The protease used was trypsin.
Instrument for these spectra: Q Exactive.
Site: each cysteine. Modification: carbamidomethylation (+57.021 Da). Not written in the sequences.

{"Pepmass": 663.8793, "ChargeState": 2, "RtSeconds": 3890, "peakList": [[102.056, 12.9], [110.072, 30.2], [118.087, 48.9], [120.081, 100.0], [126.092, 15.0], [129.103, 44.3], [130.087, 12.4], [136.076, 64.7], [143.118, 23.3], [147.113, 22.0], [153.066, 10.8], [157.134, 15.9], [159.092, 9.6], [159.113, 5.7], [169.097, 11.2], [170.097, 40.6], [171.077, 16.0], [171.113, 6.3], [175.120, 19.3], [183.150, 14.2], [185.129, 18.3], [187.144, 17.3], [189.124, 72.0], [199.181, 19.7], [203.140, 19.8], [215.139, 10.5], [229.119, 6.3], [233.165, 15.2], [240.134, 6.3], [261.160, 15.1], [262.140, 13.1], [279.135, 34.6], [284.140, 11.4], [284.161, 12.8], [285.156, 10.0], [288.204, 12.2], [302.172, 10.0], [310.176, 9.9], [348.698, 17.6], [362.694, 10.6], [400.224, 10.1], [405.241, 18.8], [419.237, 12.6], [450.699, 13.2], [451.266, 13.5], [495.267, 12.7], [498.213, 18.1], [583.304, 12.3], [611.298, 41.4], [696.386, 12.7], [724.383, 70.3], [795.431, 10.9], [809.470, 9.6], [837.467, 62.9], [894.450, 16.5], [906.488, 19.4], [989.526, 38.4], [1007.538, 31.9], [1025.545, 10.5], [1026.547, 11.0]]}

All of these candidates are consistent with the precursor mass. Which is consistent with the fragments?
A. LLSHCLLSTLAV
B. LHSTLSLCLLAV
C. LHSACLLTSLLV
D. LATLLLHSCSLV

Answer: A
Matched fragment ions of the b and y series: 9 for A, 3 for B, 2 for C and 2 for D.

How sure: 0.99
Peak annotations: 189.124 is y2 | 724.383 is b6 | 837.467 is b7 | 118.087 is y1 | 611.298 is b5 | 1007.538 is b9-H2O | 110.072 is immonium H | 199.181 is a2 | 906.488 is b8-H2O | 498.213 is LSHC internal | 451.266 is b4 | 284.161 is LST-H2O internal | 696.386 is a6 | 419.237 is b7^2+ | 583.304 is a5 | 1026.547 is b9 isotope | 362.694 is b6^2+ | 1025.545 is b9 | 302.172 is LST internal | 809.470 is a7 | 171.113 is y2-H2O